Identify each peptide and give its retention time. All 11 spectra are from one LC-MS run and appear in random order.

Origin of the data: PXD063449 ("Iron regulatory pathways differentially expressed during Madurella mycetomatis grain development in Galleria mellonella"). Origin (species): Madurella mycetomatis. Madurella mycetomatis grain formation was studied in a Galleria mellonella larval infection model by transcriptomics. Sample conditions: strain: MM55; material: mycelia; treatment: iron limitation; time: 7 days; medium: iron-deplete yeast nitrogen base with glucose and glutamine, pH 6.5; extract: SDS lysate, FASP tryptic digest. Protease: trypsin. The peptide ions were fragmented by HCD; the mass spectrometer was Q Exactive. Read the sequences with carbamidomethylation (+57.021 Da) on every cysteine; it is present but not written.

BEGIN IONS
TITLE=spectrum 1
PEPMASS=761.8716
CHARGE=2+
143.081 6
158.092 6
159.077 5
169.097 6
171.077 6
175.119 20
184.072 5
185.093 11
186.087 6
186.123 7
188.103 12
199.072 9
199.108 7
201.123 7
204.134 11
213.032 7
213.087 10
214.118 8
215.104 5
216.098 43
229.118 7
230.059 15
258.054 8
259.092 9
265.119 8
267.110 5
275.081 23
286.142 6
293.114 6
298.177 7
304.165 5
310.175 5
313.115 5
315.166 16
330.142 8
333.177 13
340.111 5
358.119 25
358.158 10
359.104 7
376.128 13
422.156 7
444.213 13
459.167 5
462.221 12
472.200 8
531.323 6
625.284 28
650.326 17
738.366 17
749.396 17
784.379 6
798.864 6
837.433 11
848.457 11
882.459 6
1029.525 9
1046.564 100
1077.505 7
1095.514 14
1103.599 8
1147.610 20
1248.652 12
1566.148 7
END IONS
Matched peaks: 1046.564 (y9+), 358.119 (b3-H2O+), 275.081 (b2+), 175.119 (y1+), 1147.610 (y10+), 650.326 (y5+), 749.396 (y6+), 376.128 (b3+), 1248.652 (y11+), 848.457 (y7+), 258.054 (b2-NH3+), 298.177 (int. PTV), 359.104 (b3-NH3+), 158.092 (y1-NH3+), 459.167 (b4-H2O+), 304.165 (y2+)
ID: CNTTPTVVAQFER
Assignment confidence: very high
Next best: none found
tR = 39.8 min

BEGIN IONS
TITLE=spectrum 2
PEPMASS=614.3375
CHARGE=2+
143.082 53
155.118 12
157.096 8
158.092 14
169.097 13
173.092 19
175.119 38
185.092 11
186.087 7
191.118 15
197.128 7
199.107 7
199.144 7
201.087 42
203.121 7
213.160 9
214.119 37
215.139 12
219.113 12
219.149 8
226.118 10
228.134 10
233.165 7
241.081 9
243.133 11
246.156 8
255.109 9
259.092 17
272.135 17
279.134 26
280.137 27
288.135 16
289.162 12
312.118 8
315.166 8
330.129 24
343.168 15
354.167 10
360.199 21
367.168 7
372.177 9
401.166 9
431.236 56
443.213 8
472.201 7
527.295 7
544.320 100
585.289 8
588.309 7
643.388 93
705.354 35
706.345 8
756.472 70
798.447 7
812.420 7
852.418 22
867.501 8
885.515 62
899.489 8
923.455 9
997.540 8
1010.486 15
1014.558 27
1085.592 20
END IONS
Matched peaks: 544.320 (y5+), 643.388 (y6+), 756.472 (y7+), 885.515 (y8+), 431.236 (y4+), 143.082 (b2+), 201.087 (int. AE), 175.119 (y1+), 214.119 (b3+), 1014.558 (y9+), 330.129 (int. AEE), 360.199 (y3+), 1085.592 (y10+), 173.092 (int. AE-CO), 259.092 (int. EE), 272.135 (y2-NH3+), 158.092 (y1-NH3+), 289.162 (y2+), 215.139 (int. EL-CO), 243.133 (int. EL), 354.167 (int. EEL-H2O), 401.166 (int. AAEE), 213.160 (int. LV), 372.177 (int. EEL), 241.081 (int. EE-H2O), 312.118 (int. AEE-H2O), 997.540 (y9-NH3+), 867.501 (y8-H2O+), 443.213 (int. AEEL), 585.289 (b6+), 472.201 (b5+), 527.295 (y5-NH3+), 186.087 (int. AN)
ID: AAAEELVLAANR
Assignment confidence: very high
Next best: none found
tR = 37.7 min

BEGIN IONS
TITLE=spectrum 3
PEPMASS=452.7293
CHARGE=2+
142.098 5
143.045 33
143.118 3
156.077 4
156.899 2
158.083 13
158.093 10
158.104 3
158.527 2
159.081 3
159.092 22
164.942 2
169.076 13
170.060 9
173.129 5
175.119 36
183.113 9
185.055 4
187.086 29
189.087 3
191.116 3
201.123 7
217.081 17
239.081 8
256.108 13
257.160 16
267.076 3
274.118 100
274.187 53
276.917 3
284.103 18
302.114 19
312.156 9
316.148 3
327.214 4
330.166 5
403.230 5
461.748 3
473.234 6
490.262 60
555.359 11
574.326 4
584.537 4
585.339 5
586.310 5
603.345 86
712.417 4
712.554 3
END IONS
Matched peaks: 274.118 (a2+), 603.345 (y5+), 490.262 (y4+), 274.187 (y2+), 175.119 (y1+), 159.092 (immonium W), 302.114 (b2+), 284.103 (b2-H2O+), 217.081 (int. SE), 257.160 (y2-NH3+), 158.093 (y1-NH3+), 312.156 (int. LSE-H2O), 183.113 (int. LS-H2O), 201.123 (int. LS), 473.234 (y4-NH3+), 173.129 (int. LS-CO), 585.339 (y5-H2O+), 330.166 (int. LSE), 403.230 (y3+), 189.087 (int. SE-CO), 316.148 (int. SEV)
ID: DWLSEVR
Assignment confidence: very high
Next best: none found
tR = 50.4 min

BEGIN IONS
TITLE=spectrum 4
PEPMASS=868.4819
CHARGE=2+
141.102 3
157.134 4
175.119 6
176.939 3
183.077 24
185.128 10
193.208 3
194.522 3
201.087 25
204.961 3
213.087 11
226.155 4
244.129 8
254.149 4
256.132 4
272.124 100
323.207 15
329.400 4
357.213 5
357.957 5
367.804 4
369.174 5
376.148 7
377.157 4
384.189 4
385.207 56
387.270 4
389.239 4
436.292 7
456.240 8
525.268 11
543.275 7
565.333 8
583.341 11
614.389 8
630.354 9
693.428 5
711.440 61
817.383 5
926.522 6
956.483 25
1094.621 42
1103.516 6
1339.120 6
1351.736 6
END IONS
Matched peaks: 272.124 (b3+), 711.440 (y6+), 385.207 (b4+), 1094.621 (y10+), 201.087 (b2+), 183.077 (b2-H2O+), 323.207 (int. PPK), 525.268 (b6-H2O+), 185.128 (int. AI), 244.129 (a3+), 614.389 (y5+), 456.240 (b5+), 565.333 (int. PPKLE), 543.275 (b6+), 436.292 (int. PPKL), 926.522 (y8+), 1351.736 (y13+), 357.213 (a4+), 693.428 (y6-H2O+), 157.134 (int. AI-CO), 384.189 (int. PASQ), 389.239 (y3+), 226.155 (int. PK)
ID: [Acetyl]-SAAIASVPASQPPKLEK
Assignment confidence: very high
Next best: none found
tR = 42.2 min

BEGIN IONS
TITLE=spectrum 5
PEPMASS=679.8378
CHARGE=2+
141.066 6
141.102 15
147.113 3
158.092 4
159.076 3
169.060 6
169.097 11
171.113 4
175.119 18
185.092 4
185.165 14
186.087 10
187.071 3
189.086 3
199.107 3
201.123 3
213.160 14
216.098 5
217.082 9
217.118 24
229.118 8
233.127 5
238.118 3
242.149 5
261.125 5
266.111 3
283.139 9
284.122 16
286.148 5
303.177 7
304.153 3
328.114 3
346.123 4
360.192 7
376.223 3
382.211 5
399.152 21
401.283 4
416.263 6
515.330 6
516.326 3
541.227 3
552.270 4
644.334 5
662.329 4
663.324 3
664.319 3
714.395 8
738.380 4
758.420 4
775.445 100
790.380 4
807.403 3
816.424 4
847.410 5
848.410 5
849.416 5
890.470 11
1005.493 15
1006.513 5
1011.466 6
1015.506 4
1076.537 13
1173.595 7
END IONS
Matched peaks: 775.445 (y6+), 399.152 (int. PADD), 175.119 (y1+), 284.122 (int. PAD), 141.102 (int. PA-CO), 1005.493 (y8+), 213.160 (int. VI), 185.165 (int. VI-CO), 1076.537 (y9+), 890.470 (y7+), 169.097 (int. PA), 186.087 (b2+), 283.139 (b3+), 303.177 (y2+), 1173.595 (y10+), 360.192 (int. PYV), 169.060 (b2-NH3+), 515.330 (y4+), 416.263 (y3+), 233.127 (int. PY-CO), 242.149 (int. IQ), 261.125 (int. PY), 286.148 (y2-NH3+), 758.420 (y6-NH3+), 158.092 (a2+), 266.111 (b3-NH3+), 376.223 (int. YVI), 159.076 (int. AD-CO), 328.114 (int. DDP), 187.071 (int. AD)
ID: ANPADDPYVIQR
Assignment confidence: very high
Next best: none found
tR = 29.7 min

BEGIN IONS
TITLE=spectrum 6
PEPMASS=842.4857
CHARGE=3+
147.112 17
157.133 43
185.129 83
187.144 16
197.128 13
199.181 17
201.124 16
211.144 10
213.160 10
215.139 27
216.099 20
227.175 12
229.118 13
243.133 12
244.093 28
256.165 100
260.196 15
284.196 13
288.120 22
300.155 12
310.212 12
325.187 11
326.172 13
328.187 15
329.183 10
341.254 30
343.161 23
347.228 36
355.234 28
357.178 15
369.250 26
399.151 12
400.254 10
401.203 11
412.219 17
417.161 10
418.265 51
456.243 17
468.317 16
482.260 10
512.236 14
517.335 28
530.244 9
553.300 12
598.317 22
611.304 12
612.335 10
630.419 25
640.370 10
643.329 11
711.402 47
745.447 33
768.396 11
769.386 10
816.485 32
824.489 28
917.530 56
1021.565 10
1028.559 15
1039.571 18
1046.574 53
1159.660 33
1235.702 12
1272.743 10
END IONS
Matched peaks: 256.165 (b3+), 185.129 (b2+), 917.530 (y9+), 1046.574 (y10+), 418.265 (y4+), 711.402 (b7+), 157.133 (a2+), 347.228 (y3+), 1159.660 (y11+), 745.447 (y7+), 816.485 (y8+), 341.254 (a4+), 517.335 (y5+), 355.234 (int. AAIV), 244.093 (int. DQ), 824.489 (b8+), 215.139 (int. LT), 369.250 (b4+), 630.419 (y6+), 343.161 (int. VDQ), 288.120 (int. TAD), 216.099 (int. SQ), 1039.571 (b10+), 147.112 (y1+), 456.243 (int. IVDQ), 199.181 (int. LL-CO), 187.144 (int. LT-CO), 468.317 (b5+), 201.124 (y4-NH3++), 357.178 (int. DQI), 328.187 (int. IVD), 1028.559 (y10-H2O+), 260.196 (y2+), 229.118 (int. DL), 197.128 (int. LT-H2O), 284.196 (int. AIV), 1235.702 (b12-H2O+), 227.175 (int. LL), 243.133 (int. LE), 300.155 (int. ADL), 401.203 (int. TADL), 400.254 (y4-H2O+), 1021.565 (b10-H2O+), 329.183 (int. QIS), 417.161 (int. ETAD), 213.160 (int. IV), 1272.743 (y12+)
ID: IAAIVDQISQLTLLETADLVASLK
Assignment confidence: very high
Next best: none found
tR = 110.9 min

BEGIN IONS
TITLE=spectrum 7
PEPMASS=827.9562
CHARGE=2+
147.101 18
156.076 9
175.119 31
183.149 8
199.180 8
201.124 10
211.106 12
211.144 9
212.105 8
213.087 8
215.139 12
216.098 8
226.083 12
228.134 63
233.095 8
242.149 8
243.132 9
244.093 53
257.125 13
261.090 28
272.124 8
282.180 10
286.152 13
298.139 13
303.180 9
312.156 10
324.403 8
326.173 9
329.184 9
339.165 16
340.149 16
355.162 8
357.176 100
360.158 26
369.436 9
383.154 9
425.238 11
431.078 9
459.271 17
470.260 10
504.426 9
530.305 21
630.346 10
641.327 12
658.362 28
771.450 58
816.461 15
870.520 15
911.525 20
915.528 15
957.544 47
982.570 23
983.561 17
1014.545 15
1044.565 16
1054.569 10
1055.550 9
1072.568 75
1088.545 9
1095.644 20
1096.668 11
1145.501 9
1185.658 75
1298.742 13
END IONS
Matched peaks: 357.176 (b3+), 1185.658 (y11+), 1072.568 (y10+), 228.134 (b2+), 771.450 (y7+), 244.093 (int. NE), 957.544 (y9+), 175.119 (y1+), 658.362 (y6+), 530.305 (y5+), 459.271 (y4+), 340.149 (b3-NH3+), 339.165 (b3-H2O+), 870.520 (y8+), 286.152 (y2-NH3+), 1298.742 (y12+), 257.125 (int. QAG), 226.083 (int. NE-H2O), 215.139 (int. EI-CO), 211.106 (b2-NH3+), 1054.569 (y10-H2O+), 470.260 (b4+), 303.180 (y2+), 1055.550 (y10-NH3+), 243.132 (int. EI), 329.184 (a3+), 216.098 (int. NE-CO), 242.149 (int. LQ)
ID: INEIIDSVLQAGVQR
Assignment confidence: very high
Next best: none found
tR = 69.0 min

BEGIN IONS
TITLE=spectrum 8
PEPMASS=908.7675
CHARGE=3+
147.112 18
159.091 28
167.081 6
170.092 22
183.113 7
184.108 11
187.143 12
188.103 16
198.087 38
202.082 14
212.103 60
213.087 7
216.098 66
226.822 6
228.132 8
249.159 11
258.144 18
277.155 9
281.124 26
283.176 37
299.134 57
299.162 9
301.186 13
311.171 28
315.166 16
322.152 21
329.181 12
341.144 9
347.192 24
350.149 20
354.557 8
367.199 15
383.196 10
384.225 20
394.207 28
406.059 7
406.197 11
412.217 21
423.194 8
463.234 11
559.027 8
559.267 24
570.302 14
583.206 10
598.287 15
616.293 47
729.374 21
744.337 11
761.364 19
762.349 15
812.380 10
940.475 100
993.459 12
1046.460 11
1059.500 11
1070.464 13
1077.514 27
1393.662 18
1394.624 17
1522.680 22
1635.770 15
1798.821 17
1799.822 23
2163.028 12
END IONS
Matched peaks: 940.475 (y9+), 216.098 (b3+), 212.103 (int. PN), 299.134 (int. PNS), 616.293 (y6+), 198.087 (b3-H2O+), 159.091 (immonium W), 311.171 (b4-H2O+), 1077.514 (y10+), 281.124 (int. PNS-H2O), 347.192 (y3+), 559.267 (y5+), 1799.822 (y16+ isotope), 1522.680 (y14+), 412.217 (int. LPNS), 729.374 (y7+), 322.152 (int. WY-CO), 350.149 (int. WY), 761.364 (int. PNSLWY), 1393.662 (y13+), 258.144 (y2-H2O+), 147.112 (y1+), 1798.821 (y16+), 188.103 (a3+), 315.166 (int. NSL), 1635.770 (y15+), 598.287 (y6-H2O+), 202.082 (int. NS), 301.186 (a4+), 329.181 (b4+), 406.197 (int. YIE), 463.234 (int. LWY), 184.108 (int. PN-CO), 249.159 (int. YI-CO), 277.155 (int. YI), 341.144 (int. GPDA), 228.132 (int. NL), 213.087 (int. PD)
ID: GGTLPNSLWYIESNDHPNLGPDAEK
Assignment confidence: very high
Next best: none found
tR = 60.6 min

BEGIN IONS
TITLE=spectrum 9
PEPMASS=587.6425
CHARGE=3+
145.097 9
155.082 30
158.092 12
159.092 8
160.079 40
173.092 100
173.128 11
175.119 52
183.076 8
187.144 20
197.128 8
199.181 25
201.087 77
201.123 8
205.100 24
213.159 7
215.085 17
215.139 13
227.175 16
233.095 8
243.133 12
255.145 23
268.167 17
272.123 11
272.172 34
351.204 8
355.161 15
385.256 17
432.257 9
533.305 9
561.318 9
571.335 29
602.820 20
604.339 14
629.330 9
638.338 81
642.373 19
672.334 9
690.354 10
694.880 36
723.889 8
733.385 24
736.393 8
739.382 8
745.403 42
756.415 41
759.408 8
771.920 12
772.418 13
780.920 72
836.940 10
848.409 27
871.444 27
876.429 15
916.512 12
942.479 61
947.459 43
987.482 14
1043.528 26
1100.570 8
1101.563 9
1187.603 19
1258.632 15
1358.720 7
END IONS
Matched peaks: 173.092 (a2+), 638.338 (y12++), 201.087 (b2+), 780.920 (y15++), 175.119 (y1+), 745.403 (y14++), 694.880 (y13++), 848.409 (y8+), 733.385 (y7+), 187.144 (int. TI-CO), 602.820 (y11++), 1187.603 (y11-NH3+), 355.161 (b4-H2O+), 1258.632 (y12-NH3+), 604.339 (y6+), 987.482 (y9-NH3+), 215.139 (int. TI), 772.418 (y15-H2O++ isotope), 771.920 (y15-H2O++), 158.092 (y1-NH3+), 272.123 (b3+), 173.128 (int. SL-CO), 629.330 (y12-H2O++), 432.257 (y4+), 533.305 (y5+), 197.128 (int. TI-H2O), 201.123 (int. SL), 736.393 (y14-H2O++), 1100.570 (y10-NH3+), 183.076 (b2-H2O+)
ID: AEATIASLRDEATSGLR
Assignment confidence: very high
Next best: none found
tR = 42.0 min

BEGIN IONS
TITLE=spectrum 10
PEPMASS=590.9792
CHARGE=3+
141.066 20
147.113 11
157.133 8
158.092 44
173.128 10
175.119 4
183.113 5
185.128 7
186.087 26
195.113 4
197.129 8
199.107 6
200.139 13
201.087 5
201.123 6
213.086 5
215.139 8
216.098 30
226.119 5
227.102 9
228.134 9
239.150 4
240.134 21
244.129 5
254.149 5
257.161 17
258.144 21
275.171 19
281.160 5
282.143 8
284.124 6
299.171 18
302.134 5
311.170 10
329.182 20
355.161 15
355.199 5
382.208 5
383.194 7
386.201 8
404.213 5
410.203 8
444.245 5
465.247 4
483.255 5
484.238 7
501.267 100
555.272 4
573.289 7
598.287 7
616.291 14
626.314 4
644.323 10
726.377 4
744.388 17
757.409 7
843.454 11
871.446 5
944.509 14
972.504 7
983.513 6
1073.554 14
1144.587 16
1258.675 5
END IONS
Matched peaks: 501.267 (y4+), 158.092 (a2+), 216.098 (int. TN), 186.087 (b2+), 258.144 (y2-NH3+), 329.182 (int. LTN), 275.171 (y2+), 299.171 (b3+), 744.388 (y6+), 257.161 (y2-H2O+), 1144.587 (y10+), 355.161 (int. PEQ), 1073.554 (y9+), 616.291 (y5+), 944.509 (y8+), 200.139 (int. NL-CO), 843.454 (y7+), 147.113 (y1+), 311.170 (int. LTN-H2O), 173.128 (int. TV-CO), 228.134 (int. NL), 227.102 (int. PE), 157.133 (int. AL-CO), 282.143 (b3-NH3+), 386.201 (y3-H2O+), 197.129 (int. LT-H2O), 215.139 (int. LT), 383.194 (b4-NH3+), 598.287 (y5-H2O+), 484.238 (y4-NH3+), 185.128 (int. AL), 201.123 (int. TV), 199.107 (int. PE-CO), 284.124 (int. AET-H2O), 444.245 (int. TVKD), 244.129 (int. KD), 382.208 (b4-H2O+), 201.087 (int. AE), 183.113 (int. TV-H2O), 281.160 (b3-H2O+), 404.213 (y3+), 483.255 (y4-H2O+), 213.086 (int. DP), 302.134 (int. AET), 726.377 (y6-H2O+)
ID: NALTNLAETVKDPEQK
Assignment confidence: very high
Next best: none found
tR = 42.2 min

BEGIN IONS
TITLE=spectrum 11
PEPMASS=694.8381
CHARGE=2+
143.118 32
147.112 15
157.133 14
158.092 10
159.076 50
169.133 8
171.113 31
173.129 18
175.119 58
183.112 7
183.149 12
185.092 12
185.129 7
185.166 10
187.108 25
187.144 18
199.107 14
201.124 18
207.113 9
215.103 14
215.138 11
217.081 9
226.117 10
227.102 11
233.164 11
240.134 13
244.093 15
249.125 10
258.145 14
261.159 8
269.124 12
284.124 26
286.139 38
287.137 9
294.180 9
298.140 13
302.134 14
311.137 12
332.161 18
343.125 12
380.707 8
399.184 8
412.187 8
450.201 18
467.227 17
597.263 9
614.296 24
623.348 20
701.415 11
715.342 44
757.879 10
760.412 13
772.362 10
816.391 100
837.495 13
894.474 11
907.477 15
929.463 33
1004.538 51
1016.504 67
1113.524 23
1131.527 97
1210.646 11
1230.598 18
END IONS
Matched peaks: 816.391 (y6+), 1131.527 (y9+), 1016.504 (y8+), 175.119 (y1+), 159.076 (b2+), 715.342 (y5+), 286.139 (int. AVD), 143.118 (int. AV-CO), 171.113 (int. AV), 284.124 (int. VDS-H2O), 187.108 (int. VD-CO), 614.296 (y4+), 1113.524 (y9-H2O+), 187.144 (int. LT-CO), 450.201 (y3-NH3+), 173.129 (int. SL-CO), 1230.598 (y10+), 201.124 (int. SL), 467.227 (y3+), 302.134 (int. VDS), 215.103 (int. VD), 258.145 (b3+), 240.134 (b3-H2O+), 311.137 (int. FY), 215.138 (int. LT), 158.092 (y1-NH3+), 249.125 (int. TF), 597.263 (y4-NH3+), 287.137 (y2-NH3+), 412.187 (int. TFY), 183.112 (int. SL-H2O)
ID: SAVDSLTTFYER
Assignment confidence: very high
Next best: none found
tR = 53.6 min